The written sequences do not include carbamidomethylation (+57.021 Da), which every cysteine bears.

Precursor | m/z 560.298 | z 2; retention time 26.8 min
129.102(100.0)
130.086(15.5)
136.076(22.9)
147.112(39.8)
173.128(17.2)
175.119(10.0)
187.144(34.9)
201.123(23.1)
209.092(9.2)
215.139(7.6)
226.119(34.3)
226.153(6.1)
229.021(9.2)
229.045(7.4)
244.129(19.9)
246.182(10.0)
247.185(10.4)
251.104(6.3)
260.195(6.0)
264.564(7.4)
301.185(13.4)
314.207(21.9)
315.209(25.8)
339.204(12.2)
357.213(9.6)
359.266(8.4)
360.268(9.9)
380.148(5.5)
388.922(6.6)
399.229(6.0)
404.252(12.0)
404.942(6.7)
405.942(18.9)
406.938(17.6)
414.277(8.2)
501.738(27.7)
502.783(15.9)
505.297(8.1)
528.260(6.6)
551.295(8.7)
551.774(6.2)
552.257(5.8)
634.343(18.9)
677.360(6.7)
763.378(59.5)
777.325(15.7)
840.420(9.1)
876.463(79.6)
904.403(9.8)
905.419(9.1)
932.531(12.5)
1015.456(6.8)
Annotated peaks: [(129.102, "y(1)-H2O"), (876.463, "y(8)"), (763.378, "y(7)"), (147.112, "y(1)"), (226.119, "b(2)-H2O"), (244.129, "b(2)"), (634.343, "y(6)"), (502.783, "y(9)++"), (130.086, "y(1)-NH3"), (339.204, "b(3)-H2O"), (404.252, "y(4)"), (357.213, "b(3)"), (551.295, "precursor-H2O++"), (505.297, "y(5)"), (260.195, "y(2)")]
Candidate peptides: {"DKLEETSGLK": 0.99}
Modified residues: none
Molecular formula: C47H82N12O19
Calculated monoisotopic mass: 1118.5819 Da
Intensity explained: 50%
Cleavages seen: 8 of 9
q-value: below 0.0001
Protein match: Receptor-type tyrosine-protein phosphatase N2 (PTPRN2, Q92932)
Location: 579-588
Species: Homo sapiens
Precursor neutral mass: 1118.581 Da

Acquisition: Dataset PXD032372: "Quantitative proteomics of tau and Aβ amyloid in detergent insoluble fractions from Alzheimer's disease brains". Species: Homo sapiens. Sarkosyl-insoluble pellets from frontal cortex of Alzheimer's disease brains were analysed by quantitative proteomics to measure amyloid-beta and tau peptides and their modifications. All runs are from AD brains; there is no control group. The sample: material: frontal cortex; clinical group: Alzheimer's disease. Digestion enzyme: trypsin. Fragmentation was carried out by HCD, with Orbitrap Eclipse as the instrument.